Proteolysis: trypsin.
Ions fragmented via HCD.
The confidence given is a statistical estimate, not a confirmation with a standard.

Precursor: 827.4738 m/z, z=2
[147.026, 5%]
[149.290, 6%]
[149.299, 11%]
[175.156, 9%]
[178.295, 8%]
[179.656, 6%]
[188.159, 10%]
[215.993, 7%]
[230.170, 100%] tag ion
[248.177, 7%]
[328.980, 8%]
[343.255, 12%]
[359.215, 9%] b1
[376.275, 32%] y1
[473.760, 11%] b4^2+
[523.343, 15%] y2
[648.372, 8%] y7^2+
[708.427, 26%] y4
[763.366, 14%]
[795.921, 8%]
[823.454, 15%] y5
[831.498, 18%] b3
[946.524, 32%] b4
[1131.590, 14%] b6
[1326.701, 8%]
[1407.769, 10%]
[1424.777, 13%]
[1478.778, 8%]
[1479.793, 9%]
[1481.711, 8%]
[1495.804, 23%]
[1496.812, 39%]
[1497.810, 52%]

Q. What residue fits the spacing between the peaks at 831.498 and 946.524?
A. Gap 115.026: aspartate (D), residue mass 115.027.

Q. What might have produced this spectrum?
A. [+229.1629]-EK[+229.1629]DDANFK[+229.1629], 95%